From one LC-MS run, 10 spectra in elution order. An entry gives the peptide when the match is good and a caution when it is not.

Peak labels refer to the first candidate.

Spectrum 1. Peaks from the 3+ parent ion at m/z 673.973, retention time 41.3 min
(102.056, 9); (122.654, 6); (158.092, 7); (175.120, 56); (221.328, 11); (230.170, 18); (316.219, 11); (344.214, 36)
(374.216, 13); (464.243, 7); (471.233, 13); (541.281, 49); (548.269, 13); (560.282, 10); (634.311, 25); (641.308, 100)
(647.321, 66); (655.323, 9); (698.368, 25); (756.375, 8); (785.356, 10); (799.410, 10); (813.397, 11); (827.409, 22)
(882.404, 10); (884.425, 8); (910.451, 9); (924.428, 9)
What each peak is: none made
Shortlist: not identified
Neutral mass: 2018.897 Da

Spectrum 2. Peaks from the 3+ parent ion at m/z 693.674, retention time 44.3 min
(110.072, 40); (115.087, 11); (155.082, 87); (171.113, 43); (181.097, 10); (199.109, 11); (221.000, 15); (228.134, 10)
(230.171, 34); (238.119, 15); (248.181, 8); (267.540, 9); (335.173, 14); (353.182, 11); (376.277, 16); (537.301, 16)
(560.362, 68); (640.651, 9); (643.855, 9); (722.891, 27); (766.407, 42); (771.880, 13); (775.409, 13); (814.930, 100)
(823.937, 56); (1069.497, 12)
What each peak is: 376.277 (y1); 1069.497 (y6); 766.407 (b6); 230.171 (whole tag)
Shortlist:
- (ac)-MIPVWPFPY(ph)LS(ph)LGK(tmt): very low, 25%
Neutral mass: 2078.000 Da

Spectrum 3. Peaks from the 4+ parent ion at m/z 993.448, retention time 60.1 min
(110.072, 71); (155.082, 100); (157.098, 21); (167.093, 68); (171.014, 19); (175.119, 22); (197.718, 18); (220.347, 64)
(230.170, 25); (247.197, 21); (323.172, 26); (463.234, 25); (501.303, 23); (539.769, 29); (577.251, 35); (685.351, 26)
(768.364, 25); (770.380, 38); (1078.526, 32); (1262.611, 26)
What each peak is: none made
Shortlist: unknown
Neutral mass: 3969.763 Da

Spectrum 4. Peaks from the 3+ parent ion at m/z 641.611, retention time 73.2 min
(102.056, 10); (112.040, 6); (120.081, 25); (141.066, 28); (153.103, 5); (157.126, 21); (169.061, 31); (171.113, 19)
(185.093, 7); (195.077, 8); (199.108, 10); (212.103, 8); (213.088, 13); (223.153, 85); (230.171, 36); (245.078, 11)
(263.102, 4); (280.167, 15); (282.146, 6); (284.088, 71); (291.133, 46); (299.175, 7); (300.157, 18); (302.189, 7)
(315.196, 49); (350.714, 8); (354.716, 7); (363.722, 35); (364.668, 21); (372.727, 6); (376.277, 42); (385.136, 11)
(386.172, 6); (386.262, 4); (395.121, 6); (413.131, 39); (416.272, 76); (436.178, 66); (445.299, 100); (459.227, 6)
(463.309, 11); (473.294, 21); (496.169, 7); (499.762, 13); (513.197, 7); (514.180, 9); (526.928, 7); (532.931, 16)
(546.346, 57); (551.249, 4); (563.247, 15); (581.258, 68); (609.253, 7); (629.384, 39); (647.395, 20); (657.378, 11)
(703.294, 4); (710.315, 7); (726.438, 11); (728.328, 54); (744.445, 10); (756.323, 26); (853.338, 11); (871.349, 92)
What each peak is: none made
Shortlist: unknown
Neutral mass: 1921.811 Da

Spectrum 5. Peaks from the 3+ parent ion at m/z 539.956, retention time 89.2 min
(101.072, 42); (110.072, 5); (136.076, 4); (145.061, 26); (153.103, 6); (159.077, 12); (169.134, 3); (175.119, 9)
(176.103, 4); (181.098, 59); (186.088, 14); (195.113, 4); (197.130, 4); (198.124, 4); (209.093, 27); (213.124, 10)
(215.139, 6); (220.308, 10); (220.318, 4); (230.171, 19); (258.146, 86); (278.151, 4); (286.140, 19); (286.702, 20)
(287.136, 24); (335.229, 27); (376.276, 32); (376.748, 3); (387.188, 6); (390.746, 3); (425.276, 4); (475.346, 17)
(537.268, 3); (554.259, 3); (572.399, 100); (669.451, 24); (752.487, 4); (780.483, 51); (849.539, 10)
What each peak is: none made
Shortlist: no peptide assigned
Neutral mass: 1616.846 Da

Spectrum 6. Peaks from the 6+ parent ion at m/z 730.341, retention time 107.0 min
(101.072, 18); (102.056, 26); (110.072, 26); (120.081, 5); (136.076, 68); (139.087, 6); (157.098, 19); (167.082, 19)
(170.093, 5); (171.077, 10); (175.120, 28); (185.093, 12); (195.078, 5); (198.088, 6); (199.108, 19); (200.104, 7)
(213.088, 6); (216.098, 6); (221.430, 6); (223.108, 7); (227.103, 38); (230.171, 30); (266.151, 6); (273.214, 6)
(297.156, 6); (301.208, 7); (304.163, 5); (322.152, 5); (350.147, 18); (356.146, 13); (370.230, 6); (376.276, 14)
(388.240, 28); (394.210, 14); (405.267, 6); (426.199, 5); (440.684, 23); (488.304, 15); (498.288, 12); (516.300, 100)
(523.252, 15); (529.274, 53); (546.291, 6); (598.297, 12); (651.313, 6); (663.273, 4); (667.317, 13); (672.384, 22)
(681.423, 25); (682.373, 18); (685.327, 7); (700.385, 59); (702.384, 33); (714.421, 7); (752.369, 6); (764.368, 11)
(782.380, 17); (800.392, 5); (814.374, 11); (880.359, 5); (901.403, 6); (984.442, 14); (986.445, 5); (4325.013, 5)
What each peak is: none made
Shortlist: no peptide assigned
Neutral mass: 4376.002 Da

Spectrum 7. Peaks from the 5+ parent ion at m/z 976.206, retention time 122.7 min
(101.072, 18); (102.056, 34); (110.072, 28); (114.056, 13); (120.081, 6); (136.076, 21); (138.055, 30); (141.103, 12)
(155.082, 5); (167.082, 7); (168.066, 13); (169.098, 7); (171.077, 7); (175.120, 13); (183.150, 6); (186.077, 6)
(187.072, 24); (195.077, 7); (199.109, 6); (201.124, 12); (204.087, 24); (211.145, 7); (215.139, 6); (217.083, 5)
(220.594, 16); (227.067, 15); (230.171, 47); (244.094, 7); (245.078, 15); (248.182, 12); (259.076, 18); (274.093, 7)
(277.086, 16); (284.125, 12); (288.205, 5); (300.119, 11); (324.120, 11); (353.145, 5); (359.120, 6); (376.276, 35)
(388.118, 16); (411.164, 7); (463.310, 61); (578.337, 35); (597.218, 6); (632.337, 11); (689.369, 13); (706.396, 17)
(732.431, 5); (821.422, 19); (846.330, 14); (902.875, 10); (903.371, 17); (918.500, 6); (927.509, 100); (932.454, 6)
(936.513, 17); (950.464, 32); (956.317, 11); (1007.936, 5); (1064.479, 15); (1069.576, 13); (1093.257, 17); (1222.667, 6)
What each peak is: none made
Shortlist: unidentified
Neutral mass: 4875.994 Da

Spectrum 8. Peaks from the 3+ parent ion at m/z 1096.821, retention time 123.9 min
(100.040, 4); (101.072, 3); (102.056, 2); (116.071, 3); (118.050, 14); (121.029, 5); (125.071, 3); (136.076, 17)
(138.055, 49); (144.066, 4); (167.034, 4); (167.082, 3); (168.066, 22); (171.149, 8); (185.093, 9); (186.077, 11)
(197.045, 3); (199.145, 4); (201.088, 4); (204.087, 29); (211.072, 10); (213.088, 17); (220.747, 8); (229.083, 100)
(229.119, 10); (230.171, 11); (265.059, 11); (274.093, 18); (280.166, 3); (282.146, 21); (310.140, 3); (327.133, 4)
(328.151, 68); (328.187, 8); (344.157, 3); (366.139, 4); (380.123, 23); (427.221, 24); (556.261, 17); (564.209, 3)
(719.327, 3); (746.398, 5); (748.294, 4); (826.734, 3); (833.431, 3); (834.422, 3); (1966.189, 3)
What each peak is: none made
Shortlist: unidentified
Neutral mass: 3287.441 Da

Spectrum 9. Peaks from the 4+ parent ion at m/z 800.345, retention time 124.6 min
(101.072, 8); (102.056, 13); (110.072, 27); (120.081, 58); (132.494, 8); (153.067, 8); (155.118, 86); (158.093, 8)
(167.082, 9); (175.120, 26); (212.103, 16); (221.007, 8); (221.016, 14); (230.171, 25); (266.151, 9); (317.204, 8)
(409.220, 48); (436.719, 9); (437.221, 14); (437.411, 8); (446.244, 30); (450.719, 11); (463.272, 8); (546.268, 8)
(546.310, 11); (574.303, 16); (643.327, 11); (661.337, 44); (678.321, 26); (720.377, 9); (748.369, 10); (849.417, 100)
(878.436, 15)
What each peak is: none made
Shortlist: unknown
Neutral mass: 3197.351 Da

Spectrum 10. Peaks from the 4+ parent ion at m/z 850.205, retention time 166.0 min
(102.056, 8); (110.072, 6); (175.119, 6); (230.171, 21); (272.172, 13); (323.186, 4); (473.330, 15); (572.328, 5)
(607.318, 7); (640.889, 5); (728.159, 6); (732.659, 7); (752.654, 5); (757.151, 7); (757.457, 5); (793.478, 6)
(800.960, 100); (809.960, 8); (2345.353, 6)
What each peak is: none made
Shortlist: no reliable match
Neutral mass: 3396.791 Da

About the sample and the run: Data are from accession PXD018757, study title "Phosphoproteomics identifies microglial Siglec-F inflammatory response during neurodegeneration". The analysed material came from Mus musculus. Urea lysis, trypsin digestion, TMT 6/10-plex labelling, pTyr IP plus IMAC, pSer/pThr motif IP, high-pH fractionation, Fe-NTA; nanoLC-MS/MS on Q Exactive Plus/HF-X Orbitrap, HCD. Experimental condition: method: TMT labelled, phosphopeptide enrichment, LC-MS/MS. The digesting enzyme was trypsin. Frag. method: HCD.